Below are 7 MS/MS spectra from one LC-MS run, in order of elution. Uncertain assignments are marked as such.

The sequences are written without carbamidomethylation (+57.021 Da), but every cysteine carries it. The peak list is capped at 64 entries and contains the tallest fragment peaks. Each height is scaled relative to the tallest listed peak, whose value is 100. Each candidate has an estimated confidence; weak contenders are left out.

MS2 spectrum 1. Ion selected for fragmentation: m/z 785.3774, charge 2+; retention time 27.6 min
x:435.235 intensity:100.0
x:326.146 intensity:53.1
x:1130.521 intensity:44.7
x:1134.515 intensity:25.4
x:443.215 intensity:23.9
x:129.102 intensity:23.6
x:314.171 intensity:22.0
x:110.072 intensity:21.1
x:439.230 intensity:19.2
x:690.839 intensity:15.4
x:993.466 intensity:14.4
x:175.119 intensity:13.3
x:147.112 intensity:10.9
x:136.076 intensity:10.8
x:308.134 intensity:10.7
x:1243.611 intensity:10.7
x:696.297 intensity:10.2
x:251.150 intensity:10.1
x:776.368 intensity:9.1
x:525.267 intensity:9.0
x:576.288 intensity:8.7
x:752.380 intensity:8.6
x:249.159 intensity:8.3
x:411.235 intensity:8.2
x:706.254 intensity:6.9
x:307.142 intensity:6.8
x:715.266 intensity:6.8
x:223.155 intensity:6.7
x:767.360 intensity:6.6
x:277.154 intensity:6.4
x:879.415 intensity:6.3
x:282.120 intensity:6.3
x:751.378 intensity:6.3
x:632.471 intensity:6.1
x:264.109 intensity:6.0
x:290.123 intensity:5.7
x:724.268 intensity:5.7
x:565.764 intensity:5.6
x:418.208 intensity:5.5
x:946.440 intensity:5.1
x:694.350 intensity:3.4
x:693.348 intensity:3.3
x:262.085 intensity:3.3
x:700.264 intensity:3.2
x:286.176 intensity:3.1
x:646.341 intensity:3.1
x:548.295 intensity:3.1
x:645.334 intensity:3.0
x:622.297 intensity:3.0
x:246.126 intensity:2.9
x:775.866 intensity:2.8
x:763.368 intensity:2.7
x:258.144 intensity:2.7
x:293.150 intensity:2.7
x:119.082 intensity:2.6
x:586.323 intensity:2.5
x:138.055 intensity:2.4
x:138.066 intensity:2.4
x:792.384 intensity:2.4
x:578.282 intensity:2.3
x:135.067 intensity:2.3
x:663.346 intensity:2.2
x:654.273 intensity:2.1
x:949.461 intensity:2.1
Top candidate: STHIHNSELDPYR isolated at M+1
Assignment confidence: 99%
Calculated monoisotopic mass: 1567.7379 Da | Bonds covered: 9 of 12 | Organism: Giardia intestinalis | Precursor neutral mass: 1568.740 Da (M+1 peak) | Order not shown by the fragments: S1-T2, L9-D10, P11-Y12
Peak assignments: 175.119 = y1, 435.235 = y3, 663.346 = y5, 792.384 = y6, 879.415 = y7, 993.466 = y8, 1130.521 = y9, 565.764 = y9²⁺, 1243.611 = y10, 690.839 = y11²⁺, 326.146 = b3, 439.230 = b4, 576.288 = b5, 1134.515 = b10, 418.208 = y3-NH3, 645.334 = y5-H2O, 308.134 = b3-H2O, 411.235 = a4, 548.295 = a5, 775.866 = p-H2O²⁺, 776.368 = p-NH3²⁺, 223.155 = internal HI-CO, 251.150 = internal HI, 110.072 = imm H, 136.076 = imm Y, 646.341 = y5-H2O isotope

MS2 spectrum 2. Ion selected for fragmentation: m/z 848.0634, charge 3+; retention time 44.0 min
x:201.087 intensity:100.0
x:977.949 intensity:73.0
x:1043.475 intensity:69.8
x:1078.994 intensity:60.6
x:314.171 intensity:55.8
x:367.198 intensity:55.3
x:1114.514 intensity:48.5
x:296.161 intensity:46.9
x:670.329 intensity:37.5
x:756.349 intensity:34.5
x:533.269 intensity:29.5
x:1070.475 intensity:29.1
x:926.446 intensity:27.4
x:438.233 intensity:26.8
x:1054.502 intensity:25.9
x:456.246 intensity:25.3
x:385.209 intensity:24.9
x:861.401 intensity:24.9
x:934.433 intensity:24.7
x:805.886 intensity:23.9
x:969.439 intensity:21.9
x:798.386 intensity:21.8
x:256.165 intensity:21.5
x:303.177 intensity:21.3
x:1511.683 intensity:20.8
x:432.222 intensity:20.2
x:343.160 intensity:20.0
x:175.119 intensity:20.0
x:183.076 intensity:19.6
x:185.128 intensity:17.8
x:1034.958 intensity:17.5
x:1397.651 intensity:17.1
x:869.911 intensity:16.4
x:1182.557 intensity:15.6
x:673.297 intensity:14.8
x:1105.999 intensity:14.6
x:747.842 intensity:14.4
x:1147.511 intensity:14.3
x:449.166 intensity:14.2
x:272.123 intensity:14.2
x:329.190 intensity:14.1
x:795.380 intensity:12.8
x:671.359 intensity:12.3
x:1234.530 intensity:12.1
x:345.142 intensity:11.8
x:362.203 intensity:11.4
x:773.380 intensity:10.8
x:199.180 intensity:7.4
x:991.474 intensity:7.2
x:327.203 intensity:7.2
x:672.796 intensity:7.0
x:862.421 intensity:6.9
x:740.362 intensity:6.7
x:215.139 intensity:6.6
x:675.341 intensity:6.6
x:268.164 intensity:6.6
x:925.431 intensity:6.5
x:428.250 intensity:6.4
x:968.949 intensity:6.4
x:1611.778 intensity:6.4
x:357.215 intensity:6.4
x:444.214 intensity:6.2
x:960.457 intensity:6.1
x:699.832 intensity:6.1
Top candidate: EALAAMSEQVNSQQQQQHTEQR isolated at M+1
Assignment confidence: 99%
Calculated monoisotopic mass: 2540.1674 Da | Bonds covered: 19 of 21 | Organism: Giardia intestinalis | Precursor neutral mass: 2541.168 Da (M+1 peak) | Order not shown by the fragments: E1-A2, S12-Q13
Peak assignments: 175.119 = y1, 303.177 = y2, 432.222 = y3, 533.269 = y4, 670.329 = y5, 798.386 = y6, 926.446 = y7, 1054.502 = y8, 1182.557 = y9, 1397.651 = y11, 1511.683 = y12, 756.349 = y12²⁺, 805.886 = y13²⁺, 869.911 = y14²⁺, 934.433 = y15²⁺, 977.949 = y16²⁺, 1043.475 = y17²⁺, 1078.994 = y18²⁺, 1114.514 = y19²⁺, 201.087 = b2, 314.171 = b3, 385.209 = b4, 456.246 = b5, 747.842 = y12-NH3²⁺, 861.401 = y14-NH3²⁺, 925.431 = y15-H2O²⁺, 968.949 = y16-H2O²⁺, 969.439 = y16-NH3²⁺, 1034.958 = y17-NH3²⁺, 1070.475 = y18-NH3²⁺, 1105.999 = y19-NH3²⁺, 183.076 = b2-H2O, 296.161 = b3-H2O, 367.198 = b4-H2O, 438.233 = b5-H2O, 357.215 = a4, 428.250 = a5, 185.128 = internal AL, 256.165 = internal ALA, 327.203 = internal ALAA, 345.142 = internal SEQ

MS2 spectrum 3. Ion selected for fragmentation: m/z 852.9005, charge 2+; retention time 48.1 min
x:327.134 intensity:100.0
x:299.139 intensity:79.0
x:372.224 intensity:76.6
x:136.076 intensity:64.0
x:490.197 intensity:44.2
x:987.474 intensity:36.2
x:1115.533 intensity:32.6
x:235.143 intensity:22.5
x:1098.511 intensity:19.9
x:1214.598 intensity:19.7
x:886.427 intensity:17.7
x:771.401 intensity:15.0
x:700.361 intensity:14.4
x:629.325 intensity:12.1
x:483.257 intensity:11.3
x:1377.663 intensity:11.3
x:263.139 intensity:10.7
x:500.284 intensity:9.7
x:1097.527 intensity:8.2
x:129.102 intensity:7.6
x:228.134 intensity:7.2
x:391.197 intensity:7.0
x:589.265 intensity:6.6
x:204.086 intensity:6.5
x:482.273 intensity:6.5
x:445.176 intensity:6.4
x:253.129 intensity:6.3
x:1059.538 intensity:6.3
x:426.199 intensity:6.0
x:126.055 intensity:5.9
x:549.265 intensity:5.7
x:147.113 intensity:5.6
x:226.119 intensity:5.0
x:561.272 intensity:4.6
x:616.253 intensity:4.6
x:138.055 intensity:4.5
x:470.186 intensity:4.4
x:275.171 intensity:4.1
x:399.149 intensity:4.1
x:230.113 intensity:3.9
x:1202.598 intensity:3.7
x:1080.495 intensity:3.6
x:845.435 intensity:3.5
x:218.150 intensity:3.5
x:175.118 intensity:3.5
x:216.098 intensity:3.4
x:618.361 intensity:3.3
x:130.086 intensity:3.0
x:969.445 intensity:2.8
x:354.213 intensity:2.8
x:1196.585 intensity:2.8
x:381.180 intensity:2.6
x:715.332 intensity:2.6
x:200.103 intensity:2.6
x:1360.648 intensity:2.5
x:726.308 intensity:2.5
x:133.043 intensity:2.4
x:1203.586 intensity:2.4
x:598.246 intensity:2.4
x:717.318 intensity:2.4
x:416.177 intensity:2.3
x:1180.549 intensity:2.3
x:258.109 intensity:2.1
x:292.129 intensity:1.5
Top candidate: YYYVQTDAAEQPGAK isolated at M+1
Assignment confidence: 99%
Calculated monoisotopic mass: 1702.7839 Da | Bonds covered: 13 of 14 | Organism: Giardia intestinalis | Precursor neutral mass: 1703.786 Da (M+1 peak) | Order not shown by the fragments: none
Peak assignments: 147.113 = y1, 218.150 = y2, 275.171 = y3, 372.224 = y4, 500.284 = y5, 629.325 = y6, 700.361 = y7, 771.401 = y8, 886.427 = y9, 987.474 = y10, 1115.533 = y11, 1214.598 = y12, 1377.663 = y13, 327.134 = b2, 490.197 = b3, 589.265 = b4, 717.318 = b5, 129.102 = y1-H2O, 130.086 = y1-NH3, 354.213 = y4-H2O, 483.257 = y5-NH3, 1097.527 = y11-H2O, 1098.511 = y11-NH3, 549.265 = y11-H2O²⁺, 1196.585 = y12-H2O, 1360.648 = y13-NH3, 299.139 = a2, 561.272 = a4, 226.119 = internal QP, 228.134 = internal VQ, 230.113 = internal QT, 235.143 = internal YV-CO, 258.109 = internal EQ, 263.139 = internal YV, 391.197 = internal YVQ, 416.177 = internal QTDA, 426.199 = internal YYV, 136.076 = imm Y

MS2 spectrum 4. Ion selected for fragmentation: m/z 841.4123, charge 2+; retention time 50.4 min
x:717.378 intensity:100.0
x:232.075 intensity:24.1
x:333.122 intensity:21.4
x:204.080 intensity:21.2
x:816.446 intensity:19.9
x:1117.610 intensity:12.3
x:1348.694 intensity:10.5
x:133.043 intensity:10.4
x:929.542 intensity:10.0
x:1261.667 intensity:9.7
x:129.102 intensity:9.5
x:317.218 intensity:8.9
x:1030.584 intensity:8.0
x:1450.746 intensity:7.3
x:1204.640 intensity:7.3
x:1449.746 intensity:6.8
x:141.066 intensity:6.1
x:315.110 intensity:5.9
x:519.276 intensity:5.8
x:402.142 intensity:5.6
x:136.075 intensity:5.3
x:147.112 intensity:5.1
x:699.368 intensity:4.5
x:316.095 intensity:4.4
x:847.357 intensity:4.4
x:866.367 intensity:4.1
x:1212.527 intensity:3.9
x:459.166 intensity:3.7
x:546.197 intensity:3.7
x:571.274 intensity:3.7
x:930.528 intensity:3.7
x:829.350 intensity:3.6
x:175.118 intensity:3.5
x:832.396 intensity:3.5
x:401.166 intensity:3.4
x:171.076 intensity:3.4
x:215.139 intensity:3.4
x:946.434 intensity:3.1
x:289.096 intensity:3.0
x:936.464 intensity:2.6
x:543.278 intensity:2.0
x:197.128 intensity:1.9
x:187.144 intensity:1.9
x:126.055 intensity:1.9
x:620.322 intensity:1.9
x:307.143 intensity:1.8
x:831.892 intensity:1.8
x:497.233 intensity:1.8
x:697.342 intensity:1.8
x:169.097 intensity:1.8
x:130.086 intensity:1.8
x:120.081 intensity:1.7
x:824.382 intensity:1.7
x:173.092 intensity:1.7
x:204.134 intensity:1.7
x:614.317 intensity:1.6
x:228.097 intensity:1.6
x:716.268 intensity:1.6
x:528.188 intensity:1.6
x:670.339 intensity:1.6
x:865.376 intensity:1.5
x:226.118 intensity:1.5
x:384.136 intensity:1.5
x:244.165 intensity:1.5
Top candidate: CATSGSSTLVPTSDGLK isolated at M+1
Assignment confidence: 99%
Calculated monoisotopic mass: 1679.8036 Da | Bonds covered: 12 of 16 | Organism: Giardia intestinalis | Precursor neutral mass: 1680.810 Da (M+1 peak) | Order not shown by the fragments: C1-A2, T8-L9, S13-D14, G15-L16
Peak assignments: 147.112 = y1, 317.218 = y3, 519.276 = y5, 620.322 = y6, 717.378 = y7, 816.446 = y8, 1030.584 = y10, 1117.610 = y11, 1204.640 = y12, 1261.667 = y13, 1348.694 = y14, 1449.746 = y15, 232.075 = b2, 333.122 = b3, 865.376 = b9, 129.102 = y1-H2O, 130.086 = y1-NH3, 699.368 = y7-H2O, 315.110 = b3-H2O, 402.142 = b4-H2O, 459.166 = b5-H2O, 546.197 = b6-H2O, 847.357 = b9-H2O, 946.434 = b10-H2O, 133.043 = a1, 204.080 = a2, 832.396 = p-NH3²⁺, 173.092 = internal AT, 187.144 = internal TL-CO, 197.128 = internal VP, 215.139 = internal TL, 401.166 = internal PTSD, 571.274 = internal PTSDGL, 1450.746 = y15 isotope

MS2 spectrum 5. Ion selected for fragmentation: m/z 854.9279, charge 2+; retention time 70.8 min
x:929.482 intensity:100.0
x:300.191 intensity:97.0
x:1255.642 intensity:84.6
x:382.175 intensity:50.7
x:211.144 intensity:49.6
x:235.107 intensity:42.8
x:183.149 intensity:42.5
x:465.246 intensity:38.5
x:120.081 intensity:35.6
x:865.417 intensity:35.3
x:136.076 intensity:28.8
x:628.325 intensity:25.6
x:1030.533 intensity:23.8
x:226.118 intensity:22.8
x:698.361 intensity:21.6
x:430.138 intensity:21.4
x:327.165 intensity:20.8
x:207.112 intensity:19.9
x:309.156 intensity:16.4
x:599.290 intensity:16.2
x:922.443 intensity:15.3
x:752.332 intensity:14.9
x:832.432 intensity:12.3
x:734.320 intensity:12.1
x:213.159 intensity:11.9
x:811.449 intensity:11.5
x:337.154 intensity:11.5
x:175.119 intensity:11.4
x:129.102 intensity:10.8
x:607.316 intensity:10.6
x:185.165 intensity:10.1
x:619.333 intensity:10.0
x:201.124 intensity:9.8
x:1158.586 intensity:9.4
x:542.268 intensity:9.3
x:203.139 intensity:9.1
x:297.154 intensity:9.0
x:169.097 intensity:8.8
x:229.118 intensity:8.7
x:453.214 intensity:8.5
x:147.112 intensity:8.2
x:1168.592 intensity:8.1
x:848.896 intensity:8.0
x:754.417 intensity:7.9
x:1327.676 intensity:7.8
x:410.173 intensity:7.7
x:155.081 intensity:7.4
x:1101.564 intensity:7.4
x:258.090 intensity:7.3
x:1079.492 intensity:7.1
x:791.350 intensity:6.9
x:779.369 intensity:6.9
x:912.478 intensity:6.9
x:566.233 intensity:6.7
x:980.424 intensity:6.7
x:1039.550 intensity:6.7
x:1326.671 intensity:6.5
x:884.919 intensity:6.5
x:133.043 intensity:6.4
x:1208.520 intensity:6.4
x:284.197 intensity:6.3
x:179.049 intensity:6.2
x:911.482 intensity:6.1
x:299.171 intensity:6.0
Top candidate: AYFAPGATPPGAPSFTR isolated at M+1
Assignment confidence: 99%
Calculated monoisotopic mass: 1706.8417 Da | Bonds covered: 10 of 16 | Organism: Giardia intestinalis | Precursor neutral mass: 1707.841 Da (M+1 peak) | Order not shown by the fragments: A1-Y2, P10-A12, P13-T16
Peak assignments: 175.119 = y1, 607.316 = y5, 832.432 = y8, 929.482 = y9, 465.246 = y9²⁺, 1030.533 = y10, 1101.564 = y11, 1158.586 = y12, 1255.642 = y13, 628.325 = y13²⁺, 1326.671 = y14, 235.107 = b2, 382.175 = b3, 453.214 = b4, 779.369 = b8, 911.482 = y9-H2O, 207.112 = a2, 155.081 = internal PG, 169.097 = internal AP, 226.118 = internal APG, 297.154 = internal APGA, 327.165 = internal PGAT, 120.081 = imm F, 136.076 = imm Y, 912.478 = y9-H2O isotope, 1327.676 = y14 isotope

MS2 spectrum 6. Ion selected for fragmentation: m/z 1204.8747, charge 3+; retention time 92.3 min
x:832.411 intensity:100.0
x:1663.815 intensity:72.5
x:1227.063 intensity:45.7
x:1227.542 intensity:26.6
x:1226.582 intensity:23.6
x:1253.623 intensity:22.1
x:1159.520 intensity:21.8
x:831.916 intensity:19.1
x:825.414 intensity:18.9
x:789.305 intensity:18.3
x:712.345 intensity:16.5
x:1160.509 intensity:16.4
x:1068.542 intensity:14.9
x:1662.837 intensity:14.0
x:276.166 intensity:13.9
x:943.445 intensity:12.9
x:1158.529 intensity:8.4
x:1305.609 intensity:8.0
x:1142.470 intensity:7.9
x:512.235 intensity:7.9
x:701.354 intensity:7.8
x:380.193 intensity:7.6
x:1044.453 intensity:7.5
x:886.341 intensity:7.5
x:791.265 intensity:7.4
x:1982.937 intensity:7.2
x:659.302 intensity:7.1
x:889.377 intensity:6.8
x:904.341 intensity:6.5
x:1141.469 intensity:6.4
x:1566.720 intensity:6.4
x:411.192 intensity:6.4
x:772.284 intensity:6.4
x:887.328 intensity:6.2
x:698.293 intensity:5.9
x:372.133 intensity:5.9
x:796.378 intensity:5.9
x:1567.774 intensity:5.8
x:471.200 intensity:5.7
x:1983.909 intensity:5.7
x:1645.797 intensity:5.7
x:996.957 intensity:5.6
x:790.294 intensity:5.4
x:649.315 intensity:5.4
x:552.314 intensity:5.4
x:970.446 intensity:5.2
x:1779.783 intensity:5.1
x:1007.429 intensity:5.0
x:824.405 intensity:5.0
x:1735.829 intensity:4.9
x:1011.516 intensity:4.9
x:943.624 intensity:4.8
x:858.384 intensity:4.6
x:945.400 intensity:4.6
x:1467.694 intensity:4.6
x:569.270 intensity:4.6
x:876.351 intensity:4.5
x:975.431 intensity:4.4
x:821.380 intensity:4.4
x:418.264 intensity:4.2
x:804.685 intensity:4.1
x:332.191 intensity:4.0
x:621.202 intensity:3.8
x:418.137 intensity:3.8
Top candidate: CAADSDNGIVGVPNCVSCAPPTN(+0.98)GQGSVICYITR isolated at M+2
Assignment confidence: 85%
Other candidates: CAADSDNGIVGVPN(+0.98)CVSCAPPTNGQGSVICYITR isolated at M+2 (5%)
Calculated monoisotopic mass: 3609.5956 Da | Bonds covered: 12 of 33 | Organism: Giardia intestinalis | Precursor neutral mass: 3611.602 Da (M+2 peak) | Order not shown by the fragments: C1-D4, S5-G8, V10-V12, P13-A19, P20-N23, G24-Q25, S27-V28, Y31-I32, T33-R34
Peak assignments (best match): 276.166 = y2, 552.314 = y4, 712.345 = y5, 825.414 = y6, 1011.516 = y8, 1068.542 = y9, 1253.623 = y11, 1663.815 = y15, 832.411 = y15²⁺, 418.137 = b4, 791.265 = b8, 904.341 = b9, 1159.520 = b12, 1645.797 = y15-H2O, 886.341 = b9-H2O, 887.328 = b9-NH3, 1142.470 = b12-NH3, 876.351 = a9, 372.133 = internal PNC, 471.200 = internal VPNC

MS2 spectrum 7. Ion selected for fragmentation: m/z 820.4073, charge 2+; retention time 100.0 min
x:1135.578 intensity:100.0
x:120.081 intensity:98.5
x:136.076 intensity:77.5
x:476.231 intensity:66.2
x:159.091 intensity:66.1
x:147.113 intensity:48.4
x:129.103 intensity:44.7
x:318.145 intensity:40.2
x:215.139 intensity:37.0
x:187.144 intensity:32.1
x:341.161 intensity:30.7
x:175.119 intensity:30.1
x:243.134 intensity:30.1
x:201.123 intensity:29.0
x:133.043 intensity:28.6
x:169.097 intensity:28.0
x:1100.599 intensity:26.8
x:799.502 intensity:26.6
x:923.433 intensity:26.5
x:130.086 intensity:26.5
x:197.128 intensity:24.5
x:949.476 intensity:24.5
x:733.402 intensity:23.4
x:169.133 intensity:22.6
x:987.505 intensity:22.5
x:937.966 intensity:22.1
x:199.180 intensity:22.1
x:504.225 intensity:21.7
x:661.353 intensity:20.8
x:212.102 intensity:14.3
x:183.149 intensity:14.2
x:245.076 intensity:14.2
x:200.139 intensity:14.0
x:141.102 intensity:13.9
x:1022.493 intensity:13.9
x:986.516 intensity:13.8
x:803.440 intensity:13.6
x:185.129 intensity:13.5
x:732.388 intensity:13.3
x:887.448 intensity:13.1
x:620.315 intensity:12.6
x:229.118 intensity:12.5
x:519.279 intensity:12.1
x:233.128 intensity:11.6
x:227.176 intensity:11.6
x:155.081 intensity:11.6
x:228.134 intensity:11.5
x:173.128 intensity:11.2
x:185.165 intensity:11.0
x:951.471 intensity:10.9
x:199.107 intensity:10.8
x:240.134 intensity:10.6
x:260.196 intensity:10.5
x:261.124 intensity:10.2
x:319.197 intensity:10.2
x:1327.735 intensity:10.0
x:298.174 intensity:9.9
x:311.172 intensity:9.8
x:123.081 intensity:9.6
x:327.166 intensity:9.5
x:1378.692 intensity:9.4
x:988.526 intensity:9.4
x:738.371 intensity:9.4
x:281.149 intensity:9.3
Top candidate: YPGWPANMESVFLK isolated at M+1
Assignment confidence: 60%
Other candidates: anything else (40%)
Precursor neutral mass: 1638.800 Da (M+1 peak)
Peak assignments: 147.113 = y1, 260.196 = y2, 1135.578 = y10, 1378.692 = y12, 738.371 = y13²⁺, 261.124 = b2, 318.145 = b3, 504.225 = b4, 129.103 = y1-H2O, 130.086 = y1-NH3, 949.476 = y8-H2O, 233.128 = a2, 476.231 = a4, 341.161 = internal PGW, 120.081 = imm F, 136.076 = imm Y, 159.091 = imm W

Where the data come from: The origin of the sample is Giardia lamblia ATCC 50803. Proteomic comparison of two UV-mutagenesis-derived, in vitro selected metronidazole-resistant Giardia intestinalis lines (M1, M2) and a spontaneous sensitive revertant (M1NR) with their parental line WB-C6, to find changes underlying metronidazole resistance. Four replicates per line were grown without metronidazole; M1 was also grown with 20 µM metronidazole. Experimental condition: material: trophozoite cells; medium: TYI-S-33; strain: WB-C6; genotype: parental, metronidazole sensitive. For digestion, trypsin was used. The fragmentation method was HCD, and the measurements were made on Q Exactive Plus.